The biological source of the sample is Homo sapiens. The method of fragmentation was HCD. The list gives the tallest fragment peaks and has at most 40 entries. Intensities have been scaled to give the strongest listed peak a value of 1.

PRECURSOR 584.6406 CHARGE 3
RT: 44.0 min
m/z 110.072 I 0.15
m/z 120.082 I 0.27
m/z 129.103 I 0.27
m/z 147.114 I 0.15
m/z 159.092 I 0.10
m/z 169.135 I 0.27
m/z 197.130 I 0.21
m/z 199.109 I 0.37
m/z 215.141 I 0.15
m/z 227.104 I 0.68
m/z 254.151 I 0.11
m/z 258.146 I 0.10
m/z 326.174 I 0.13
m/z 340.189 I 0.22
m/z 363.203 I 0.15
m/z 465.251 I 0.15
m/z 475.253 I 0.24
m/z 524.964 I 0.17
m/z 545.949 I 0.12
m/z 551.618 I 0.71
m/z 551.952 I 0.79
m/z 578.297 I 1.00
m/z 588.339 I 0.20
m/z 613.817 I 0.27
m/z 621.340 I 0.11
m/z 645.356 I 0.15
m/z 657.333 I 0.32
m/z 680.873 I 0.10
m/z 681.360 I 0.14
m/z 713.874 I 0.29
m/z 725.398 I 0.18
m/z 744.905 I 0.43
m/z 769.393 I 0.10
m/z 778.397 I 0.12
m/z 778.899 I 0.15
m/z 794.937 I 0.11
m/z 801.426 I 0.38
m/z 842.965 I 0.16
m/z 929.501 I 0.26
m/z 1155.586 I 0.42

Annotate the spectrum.
Imm-H = 110.07; Imm-F = 120.08; y1-H2O = 129.10; y1 = 147.11; a2 = 169.14; b2 = 197.13; internal-PE-CO = 199.11; internal-PE = 227.10; y2-H2O = 258.15; b3 = 326.17; internal-PEL = 340.19; y6^2 = 363.20; y8^2 = 465.25; y4 = 475.25; y15^3 = 551.62; y15^3 iso1 = 551.95; y10^2 = 578.30; y5 = 588.34; y11^2 = 613.82; y12^2 = 657.33; y13^2 = 713.87; y6 = 725.40; y14-H2O^2 = 769.39; y14^2 = 778.40; y14^2 iso1 = 778.90; y10 = 1155.59

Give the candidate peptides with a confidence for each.
#1 VPELSAPEGFHIAQEK (0.99)